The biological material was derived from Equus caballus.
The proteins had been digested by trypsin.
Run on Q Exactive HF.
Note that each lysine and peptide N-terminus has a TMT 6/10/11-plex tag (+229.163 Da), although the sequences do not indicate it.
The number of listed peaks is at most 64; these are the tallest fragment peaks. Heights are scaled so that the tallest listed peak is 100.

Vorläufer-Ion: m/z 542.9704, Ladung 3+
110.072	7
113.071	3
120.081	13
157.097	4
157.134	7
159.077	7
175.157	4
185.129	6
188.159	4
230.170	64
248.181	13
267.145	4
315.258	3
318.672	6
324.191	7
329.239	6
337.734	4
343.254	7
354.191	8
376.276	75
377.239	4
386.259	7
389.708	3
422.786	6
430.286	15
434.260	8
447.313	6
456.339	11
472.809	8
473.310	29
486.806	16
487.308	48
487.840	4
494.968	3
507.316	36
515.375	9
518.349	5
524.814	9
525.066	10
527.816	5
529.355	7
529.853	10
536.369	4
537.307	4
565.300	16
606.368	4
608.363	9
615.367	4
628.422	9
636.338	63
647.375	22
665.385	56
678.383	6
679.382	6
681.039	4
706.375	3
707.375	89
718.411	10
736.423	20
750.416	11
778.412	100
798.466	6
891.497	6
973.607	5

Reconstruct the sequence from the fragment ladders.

With a charge of 3+, the precursor at m/z 542.9704 amounts to 1625.889 Da as a neutral molecule.

Here is the y series, read from the C-terminus and starting from water plus a proton (19.018):
y1 376.276: +357.258 = K(+229.16)
y2 507.316: +131.040 = M
y3 608.363: +101.047 = T
y4 665.385: +57.022 = G
y5 736.423: +71.038 = A
Going from the last y ion to the whole peptide (MH+): 890.47 = a stretch that the mass alone does not identify

b ions, from the N-terminus, starting at a proton (1.007):
b1 377.239: +376.232 = F with the terminal +229.16
b2 434.260: +57.021 = G
b3 565.300: +131.040 = M
b4 636.338: +71.038 = A
b5 707.375: +71.037 = A
b6 778.412: +71.037 = A
b7 891.497: +113.085 = L/I

Calculated mass 1625.904 Da; matched peptide FGMAAALAGTMK. The ladders do not distinguish L from I.

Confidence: confident, 99%
Interpreted peaks:
120.08: Imm-F
157.13: int AL-28
159.08: int GT
185.13: int AL
230.17: whole tag
324.19: y4-18^2+
376.28: y1
377.24: b1
434.26: b2
507.32: y2
565.30: b3
608.36: y3
636.34: b4
647.38: y4-18
665.39: y4
679.38: a5
707.38: b5
718.41: y5-18
736.42: y5
750.42: a6
778.41: b6
891.50: b7